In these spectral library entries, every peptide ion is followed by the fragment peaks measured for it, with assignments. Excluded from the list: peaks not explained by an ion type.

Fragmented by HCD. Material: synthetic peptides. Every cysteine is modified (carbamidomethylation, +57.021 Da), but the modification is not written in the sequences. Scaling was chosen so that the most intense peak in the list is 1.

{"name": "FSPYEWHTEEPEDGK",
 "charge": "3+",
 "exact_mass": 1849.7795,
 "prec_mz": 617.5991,
 "mzs": [110.071,120.081,129.102,130.086,136.075,147.112,159.091,199.106,204.134,207.112,227.102,233.128,235.107,239.113,261.122,293.112,319.160,324.142,342.128,390.165,497.196,512.221,521.226,527.247,539.566,545.255,554.235,656.285,803.341,904.382,1041.445],
 "intensities": [0.27,1.00,0.31,0.17,0.63,0.29,0.12,0.11,0.46,0.88,0.09,0.41,0.34,0.07,0.17,0.11,0.24,0.07,0.18,0.23,0.08,0.11,0.08,0.07,0.07,0.47,0.07,0.07,0.08,0.22,0.14],
 "ann": ["immonium H","immonium F","y1-H2O","y1-NH3","immonium Y","y1","immonium W","internal EP-CO","y2","a2","internal EP","internal PY-CO","b2","internal HT","internal PY","internal YE","y3","internal WH","internal PED","internal PYE","internal HTEE","y9-H2O++","y9++","y5-H2O","y13+++","y5","internal EWHT","y6-H2O","y7","y8","y9"]}
Estimated confidence: 99%

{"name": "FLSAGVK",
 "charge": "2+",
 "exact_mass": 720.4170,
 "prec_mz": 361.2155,
 "mzs": [120.081,129.102,130.086,131.081,147.113,157.097,159.077,173.128,183.113,198.087,201.124,216.098,233.164,246.182,303.203,315.167,374.240,461.268,574.354],
 "intensities": [1.00,0.30,0.12,0.02,0.22,0.03,0.06,0.03,0.02,0.02,0.03,0.18,0.14,0.04,0.06,0.02,0.04,0.09,0.03],
 "ann": ["immonium F","y1-H2O","y1-NH3","internal SA-CO","y1","internal GV","internal SA","internal LS-CO","internal LS-H2O","internal SAG-H2O","internal LS","internal SAG","a2","y2","y3","internal SAGV","y4","y5","y6"]}
Estimated confidence: 99%